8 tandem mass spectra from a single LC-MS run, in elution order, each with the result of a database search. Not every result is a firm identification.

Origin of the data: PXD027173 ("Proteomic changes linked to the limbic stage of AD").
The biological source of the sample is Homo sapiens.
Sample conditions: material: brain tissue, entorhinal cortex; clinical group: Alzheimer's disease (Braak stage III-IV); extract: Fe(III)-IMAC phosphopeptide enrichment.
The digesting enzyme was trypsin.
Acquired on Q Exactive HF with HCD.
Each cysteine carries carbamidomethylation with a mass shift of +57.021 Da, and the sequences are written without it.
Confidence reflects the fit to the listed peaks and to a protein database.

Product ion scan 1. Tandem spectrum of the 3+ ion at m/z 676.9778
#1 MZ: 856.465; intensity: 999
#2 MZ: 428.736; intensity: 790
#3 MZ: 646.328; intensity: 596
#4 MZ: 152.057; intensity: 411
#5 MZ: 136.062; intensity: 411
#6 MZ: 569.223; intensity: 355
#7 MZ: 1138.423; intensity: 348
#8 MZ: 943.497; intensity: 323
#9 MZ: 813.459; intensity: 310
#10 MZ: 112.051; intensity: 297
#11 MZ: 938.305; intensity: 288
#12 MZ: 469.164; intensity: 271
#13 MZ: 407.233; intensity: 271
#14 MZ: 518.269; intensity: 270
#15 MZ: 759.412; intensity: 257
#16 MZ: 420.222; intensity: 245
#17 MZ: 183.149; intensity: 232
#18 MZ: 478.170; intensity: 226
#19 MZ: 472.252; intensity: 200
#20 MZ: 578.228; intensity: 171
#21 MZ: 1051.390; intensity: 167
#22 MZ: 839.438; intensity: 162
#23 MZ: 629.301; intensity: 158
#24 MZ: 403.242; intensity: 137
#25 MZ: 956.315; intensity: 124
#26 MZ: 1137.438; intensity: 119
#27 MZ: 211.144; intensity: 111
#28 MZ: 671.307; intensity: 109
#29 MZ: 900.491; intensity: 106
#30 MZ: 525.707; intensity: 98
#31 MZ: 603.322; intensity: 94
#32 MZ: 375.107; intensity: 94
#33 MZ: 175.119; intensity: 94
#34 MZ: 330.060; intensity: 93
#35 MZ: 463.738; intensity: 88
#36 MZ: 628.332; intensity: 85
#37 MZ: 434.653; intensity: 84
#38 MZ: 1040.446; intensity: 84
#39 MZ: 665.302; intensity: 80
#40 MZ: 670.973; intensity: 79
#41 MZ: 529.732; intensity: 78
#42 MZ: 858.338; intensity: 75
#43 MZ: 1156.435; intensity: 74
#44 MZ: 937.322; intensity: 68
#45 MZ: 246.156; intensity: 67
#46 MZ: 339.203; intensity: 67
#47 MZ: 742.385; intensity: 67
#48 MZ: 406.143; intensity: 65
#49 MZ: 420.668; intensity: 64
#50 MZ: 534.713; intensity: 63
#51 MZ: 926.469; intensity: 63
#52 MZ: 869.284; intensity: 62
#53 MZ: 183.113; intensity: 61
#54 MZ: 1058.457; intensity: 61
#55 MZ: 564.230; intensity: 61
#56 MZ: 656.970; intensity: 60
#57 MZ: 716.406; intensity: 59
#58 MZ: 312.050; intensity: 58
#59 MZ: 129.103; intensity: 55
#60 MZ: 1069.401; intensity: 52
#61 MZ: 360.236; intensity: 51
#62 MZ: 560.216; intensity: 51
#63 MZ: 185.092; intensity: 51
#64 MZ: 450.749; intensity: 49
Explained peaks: no ion series assigned
Best candidate: unknown

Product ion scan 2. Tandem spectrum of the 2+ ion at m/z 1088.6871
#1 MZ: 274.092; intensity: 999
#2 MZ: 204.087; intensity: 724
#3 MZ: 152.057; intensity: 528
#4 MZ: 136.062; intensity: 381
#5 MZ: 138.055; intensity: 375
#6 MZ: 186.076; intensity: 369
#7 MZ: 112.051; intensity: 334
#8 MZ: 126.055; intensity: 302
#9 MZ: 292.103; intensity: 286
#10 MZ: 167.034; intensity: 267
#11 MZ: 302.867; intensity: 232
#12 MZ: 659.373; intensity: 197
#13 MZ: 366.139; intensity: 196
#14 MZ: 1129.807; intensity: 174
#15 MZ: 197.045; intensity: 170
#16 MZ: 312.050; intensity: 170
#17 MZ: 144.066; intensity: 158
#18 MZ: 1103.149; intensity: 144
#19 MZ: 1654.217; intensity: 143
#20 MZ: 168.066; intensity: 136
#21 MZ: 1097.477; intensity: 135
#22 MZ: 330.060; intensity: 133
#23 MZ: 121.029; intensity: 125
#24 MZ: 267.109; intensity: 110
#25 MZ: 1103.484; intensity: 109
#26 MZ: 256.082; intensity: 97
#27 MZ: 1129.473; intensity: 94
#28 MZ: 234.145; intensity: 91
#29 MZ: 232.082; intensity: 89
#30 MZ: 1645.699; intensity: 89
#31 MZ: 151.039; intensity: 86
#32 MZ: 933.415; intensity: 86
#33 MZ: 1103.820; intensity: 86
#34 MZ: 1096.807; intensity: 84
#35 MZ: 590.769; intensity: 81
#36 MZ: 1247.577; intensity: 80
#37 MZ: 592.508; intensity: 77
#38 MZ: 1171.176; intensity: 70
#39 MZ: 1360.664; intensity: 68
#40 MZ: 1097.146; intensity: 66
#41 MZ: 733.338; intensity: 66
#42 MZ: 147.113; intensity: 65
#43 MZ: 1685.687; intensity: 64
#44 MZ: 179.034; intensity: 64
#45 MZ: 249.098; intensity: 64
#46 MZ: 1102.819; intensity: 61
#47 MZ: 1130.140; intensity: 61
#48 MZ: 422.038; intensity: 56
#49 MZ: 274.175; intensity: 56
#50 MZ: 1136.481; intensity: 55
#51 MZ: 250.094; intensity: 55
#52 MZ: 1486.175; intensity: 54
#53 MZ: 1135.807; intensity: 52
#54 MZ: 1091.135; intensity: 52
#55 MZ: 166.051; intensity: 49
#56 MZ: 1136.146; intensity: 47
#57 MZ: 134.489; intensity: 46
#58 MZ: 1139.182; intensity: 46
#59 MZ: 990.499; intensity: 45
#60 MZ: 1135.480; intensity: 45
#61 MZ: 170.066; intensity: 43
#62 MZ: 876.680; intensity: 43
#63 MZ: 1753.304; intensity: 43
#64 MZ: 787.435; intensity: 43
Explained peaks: no ion series assigned
Best candidate: unidentified

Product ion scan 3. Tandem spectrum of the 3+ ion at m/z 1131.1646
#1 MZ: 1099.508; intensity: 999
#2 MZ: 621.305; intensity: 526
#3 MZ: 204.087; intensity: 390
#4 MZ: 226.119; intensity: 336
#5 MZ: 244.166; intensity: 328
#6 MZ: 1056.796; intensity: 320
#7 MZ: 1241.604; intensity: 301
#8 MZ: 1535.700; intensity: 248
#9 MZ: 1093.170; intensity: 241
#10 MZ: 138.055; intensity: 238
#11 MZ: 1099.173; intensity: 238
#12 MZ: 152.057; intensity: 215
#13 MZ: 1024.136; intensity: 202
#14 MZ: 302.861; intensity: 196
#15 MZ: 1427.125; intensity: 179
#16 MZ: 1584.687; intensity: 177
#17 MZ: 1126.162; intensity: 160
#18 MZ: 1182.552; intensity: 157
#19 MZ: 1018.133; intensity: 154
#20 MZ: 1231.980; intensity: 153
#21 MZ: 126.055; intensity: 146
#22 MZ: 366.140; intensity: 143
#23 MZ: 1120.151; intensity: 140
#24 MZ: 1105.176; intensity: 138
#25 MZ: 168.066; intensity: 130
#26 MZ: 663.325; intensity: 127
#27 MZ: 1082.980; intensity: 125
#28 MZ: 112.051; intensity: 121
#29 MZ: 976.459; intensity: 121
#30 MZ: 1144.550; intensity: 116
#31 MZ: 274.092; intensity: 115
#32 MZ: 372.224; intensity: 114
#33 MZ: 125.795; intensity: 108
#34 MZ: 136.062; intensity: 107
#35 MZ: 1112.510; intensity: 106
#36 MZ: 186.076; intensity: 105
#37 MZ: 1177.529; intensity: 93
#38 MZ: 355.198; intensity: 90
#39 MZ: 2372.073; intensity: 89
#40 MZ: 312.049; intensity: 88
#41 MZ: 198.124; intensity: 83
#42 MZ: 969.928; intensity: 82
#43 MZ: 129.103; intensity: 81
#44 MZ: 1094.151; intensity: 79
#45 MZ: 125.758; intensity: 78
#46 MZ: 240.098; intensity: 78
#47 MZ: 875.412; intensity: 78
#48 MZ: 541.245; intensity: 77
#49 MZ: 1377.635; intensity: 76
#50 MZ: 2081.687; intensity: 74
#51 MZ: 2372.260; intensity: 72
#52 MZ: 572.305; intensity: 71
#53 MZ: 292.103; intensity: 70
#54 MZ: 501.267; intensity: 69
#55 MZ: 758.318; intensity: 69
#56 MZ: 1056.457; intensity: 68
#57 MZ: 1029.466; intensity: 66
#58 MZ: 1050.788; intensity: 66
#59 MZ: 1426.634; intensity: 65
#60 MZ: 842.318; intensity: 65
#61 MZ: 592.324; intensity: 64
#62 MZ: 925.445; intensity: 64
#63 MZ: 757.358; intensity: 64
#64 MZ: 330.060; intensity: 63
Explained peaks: no ion series assigned
Best candidate: not identified

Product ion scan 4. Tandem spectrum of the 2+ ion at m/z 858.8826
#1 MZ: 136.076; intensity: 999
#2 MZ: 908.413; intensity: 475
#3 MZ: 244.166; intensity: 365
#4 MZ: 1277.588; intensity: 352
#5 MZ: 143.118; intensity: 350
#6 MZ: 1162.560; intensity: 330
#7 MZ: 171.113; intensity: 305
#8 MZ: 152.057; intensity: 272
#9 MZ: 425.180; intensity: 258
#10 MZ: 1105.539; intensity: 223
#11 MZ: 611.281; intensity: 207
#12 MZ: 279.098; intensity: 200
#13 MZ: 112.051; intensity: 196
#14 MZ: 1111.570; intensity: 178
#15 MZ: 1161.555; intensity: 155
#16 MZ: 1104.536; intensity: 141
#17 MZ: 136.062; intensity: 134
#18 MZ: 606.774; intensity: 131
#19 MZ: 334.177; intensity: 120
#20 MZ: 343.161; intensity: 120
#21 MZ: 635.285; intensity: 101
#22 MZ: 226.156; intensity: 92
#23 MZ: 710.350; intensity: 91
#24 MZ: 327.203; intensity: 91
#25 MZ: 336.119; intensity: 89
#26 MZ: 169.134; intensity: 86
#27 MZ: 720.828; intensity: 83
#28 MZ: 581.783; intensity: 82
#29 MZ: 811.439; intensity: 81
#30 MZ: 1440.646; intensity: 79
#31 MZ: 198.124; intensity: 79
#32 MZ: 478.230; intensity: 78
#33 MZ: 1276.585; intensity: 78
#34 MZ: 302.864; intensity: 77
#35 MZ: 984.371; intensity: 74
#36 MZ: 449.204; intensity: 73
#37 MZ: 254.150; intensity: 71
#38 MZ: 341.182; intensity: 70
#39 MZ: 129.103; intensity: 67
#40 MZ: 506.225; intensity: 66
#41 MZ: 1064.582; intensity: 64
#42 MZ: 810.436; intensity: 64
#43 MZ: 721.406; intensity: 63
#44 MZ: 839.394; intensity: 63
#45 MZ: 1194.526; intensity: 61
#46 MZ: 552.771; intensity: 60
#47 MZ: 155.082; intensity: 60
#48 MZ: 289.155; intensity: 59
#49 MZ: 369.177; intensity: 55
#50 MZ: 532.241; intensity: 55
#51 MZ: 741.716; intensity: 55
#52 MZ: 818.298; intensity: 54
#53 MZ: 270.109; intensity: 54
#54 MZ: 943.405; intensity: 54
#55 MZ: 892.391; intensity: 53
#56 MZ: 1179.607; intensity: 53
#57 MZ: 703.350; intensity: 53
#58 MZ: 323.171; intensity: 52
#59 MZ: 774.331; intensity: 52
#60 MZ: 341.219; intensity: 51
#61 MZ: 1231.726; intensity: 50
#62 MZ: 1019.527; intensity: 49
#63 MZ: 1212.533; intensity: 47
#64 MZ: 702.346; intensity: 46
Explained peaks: no ion series assigned
Best candidate: unidentified

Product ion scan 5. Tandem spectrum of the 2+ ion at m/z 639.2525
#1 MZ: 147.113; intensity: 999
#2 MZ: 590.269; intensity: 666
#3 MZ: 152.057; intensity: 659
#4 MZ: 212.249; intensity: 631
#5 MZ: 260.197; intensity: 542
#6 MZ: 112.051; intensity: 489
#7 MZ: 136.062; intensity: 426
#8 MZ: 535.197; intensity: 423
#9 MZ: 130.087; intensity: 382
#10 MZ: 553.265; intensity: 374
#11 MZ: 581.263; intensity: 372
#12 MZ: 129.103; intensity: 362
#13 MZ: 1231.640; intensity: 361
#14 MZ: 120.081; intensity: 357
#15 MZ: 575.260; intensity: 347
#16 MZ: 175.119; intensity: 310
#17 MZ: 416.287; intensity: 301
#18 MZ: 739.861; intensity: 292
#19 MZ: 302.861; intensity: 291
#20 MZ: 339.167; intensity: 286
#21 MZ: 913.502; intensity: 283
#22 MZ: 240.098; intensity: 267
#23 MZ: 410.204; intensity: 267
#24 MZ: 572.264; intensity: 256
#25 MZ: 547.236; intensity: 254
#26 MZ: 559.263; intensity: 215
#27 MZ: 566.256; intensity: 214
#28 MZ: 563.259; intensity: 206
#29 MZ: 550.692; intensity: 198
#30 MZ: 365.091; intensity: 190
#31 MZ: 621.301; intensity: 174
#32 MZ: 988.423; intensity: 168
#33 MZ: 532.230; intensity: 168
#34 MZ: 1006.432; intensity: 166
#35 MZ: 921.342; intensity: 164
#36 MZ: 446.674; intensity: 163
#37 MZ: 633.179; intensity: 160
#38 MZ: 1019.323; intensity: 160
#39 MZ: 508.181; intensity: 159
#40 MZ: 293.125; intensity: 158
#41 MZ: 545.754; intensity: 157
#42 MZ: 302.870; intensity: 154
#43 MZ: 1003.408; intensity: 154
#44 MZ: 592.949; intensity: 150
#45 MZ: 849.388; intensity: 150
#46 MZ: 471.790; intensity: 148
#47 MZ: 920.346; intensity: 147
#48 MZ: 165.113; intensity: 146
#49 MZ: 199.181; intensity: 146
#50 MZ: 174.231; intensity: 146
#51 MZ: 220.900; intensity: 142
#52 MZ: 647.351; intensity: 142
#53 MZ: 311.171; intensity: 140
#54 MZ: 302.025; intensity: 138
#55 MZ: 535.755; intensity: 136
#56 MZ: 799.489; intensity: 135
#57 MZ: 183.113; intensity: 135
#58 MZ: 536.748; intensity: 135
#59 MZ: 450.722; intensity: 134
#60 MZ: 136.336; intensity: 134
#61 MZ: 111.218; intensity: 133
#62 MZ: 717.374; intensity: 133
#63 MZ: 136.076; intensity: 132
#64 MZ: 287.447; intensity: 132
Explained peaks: no ion series assigned
Best candidate: unassigned

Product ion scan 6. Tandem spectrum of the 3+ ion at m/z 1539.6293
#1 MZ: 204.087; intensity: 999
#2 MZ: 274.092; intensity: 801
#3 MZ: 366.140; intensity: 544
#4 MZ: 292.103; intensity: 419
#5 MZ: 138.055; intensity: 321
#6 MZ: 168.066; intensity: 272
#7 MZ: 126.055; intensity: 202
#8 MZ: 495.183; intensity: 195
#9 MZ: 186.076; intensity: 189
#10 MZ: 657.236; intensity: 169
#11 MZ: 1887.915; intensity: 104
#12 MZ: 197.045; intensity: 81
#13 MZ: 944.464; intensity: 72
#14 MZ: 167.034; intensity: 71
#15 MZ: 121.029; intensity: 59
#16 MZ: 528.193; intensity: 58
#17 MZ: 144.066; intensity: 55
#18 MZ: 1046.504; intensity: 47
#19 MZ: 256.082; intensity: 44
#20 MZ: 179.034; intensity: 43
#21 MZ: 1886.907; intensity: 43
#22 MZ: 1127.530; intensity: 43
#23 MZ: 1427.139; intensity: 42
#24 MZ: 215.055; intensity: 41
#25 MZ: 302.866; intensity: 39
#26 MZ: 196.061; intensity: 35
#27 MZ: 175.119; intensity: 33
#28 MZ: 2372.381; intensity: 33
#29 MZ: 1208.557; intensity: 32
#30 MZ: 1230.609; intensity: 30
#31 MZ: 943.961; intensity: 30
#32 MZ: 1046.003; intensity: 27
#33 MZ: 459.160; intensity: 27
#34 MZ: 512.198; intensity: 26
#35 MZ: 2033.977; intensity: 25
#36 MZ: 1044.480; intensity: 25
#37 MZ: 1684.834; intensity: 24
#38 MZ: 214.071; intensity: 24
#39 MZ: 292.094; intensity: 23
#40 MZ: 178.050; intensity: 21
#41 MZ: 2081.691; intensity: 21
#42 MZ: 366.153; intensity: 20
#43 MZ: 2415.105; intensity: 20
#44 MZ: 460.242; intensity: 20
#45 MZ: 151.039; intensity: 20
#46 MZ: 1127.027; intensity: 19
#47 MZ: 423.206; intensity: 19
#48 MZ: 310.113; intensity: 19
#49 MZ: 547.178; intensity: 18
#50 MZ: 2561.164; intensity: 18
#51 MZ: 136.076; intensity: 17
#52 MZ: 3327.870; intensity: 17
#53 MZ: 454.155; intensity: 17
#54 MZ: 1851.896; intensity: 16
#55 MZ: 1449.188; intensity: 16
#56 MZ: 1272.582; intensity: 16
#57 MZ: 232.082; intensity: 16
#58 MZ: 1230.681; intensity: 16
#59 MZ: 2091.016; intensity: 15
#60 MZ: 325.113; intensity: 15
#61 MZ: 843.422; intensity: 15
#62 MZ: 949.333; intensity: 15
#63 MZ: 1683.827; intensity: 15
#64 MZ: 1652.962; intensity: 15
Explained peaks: no ion series assigned
Best candidate: no peptide assigned

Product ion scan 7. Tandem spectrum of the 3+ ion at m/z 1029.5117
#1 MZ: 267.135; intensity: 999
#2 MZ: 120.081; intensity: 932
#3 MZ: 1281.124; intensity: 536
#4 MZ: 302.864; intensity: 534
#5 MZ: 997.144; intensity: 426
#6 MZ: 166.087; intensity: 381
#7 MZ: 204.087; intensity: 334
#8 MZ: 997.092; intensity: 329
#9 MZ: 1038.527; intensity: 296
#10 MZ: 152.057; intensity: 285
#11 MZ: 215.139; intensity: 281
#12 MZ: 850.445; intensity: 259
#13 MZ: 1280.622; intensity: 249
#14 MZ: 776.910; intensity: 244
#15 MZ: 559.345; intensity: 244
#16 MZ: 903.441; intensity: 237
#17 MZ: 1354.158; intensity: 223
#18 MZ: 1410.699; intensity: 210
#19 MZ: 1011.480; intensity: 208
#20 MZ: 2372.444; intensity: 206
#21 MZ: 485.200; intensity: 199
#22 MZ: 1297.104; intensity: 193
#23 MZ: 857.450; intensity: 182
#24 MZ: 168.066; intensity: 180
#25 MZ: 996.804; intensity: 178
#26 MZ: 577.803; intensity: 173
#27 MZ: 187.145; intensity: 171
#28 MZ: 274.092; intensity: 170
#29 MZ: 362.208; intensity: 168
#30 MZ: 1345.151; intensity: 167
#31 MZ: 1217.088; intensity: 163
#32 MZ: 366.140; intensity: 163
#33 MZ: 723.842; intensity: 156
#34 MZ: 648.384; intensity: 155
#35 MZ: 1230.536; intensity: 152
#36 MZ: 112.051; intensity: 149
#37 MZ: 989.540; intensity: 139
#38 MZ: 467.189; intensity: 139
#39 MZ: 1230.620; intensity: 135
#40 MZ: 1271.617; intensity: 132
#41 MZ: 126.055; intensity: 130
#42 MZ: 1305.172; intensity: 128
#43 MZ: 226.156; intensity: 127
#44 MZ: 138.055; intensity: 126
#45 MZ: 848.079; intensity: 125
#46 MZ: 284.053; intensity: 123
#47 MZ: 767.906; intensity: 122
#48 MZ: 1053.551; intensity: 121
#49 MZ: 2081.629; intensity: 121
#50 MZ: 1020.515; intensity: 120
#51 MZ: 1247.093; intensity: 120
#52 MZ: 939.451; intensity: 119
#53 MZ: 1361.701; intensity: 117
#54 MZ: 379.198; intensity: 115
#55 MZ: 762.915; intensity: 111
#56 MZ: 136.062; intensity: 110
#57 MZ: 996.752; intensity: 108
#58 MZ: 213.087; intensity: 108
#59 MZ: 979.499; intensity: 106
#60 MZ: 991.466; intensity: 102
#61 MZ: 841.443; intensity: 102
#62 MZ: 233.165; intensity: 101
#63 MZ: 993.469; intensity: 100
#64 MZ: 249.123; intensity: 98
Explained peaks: no ion series assigned
Best candidate: not identified

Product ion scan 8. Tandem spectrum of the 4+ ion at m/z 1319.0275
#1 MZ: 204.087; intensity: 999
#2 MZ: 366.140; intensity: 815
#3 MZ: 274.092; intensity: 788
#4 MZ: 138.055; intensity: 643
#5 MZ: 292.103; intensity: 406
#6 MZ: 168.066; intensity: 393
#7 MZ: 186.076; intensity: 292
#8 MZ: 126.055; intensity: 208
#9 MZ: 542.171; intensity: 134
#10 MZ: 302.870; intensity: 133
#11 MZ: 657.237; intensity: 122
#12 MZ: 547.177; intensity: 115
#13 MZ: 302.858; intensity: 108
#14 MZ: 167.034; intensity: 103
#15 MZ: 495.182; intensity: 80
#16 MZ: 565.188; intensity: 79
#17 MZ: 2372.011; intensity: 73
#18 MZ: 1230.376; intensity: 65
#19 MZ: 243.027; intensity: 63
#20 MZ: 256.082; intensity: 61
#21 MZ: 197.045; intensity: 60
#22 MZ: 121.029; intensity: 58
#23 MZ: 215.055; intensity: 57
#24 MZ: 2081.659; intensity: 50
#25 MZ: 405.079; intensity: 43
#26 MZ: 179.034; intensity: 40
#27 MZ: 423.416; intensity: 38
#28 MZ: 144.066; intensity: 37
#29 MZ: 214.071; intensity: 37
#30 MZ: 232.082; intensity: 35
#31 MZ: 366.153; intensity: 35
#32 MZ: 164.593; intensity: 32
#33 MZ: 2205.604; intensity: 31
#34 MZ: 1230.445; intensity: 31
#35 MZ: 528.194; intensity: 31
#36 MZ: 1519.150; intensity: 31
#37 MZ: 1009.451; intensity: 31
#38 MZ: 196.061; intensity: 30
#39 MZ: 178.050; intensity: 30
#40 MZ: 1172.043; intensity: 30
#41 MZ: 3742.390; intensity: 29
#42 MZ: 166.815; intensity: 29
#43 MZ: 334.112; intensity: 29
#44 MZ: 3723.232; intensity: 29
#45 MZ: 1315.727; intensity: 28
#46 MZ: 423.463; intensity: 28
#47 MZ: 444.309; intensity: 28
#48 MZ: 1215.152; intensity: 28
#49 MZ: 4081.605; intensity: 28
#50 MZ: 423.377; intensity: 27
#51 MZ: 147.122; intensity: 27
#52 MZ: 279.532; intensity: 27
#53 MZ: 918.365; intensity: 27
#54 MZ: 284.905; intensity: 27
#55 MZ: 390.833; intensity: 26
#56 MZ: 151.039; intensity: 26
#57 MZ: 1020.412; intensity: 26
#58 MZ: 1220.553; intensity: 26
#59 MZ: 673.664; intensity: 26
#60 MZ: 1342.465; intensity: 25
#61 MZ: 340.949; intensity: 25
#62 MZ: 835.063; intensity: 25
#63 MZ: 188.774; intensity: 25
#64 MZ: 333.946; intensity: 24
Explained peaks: no ion series assigned
Best candidate: unidentified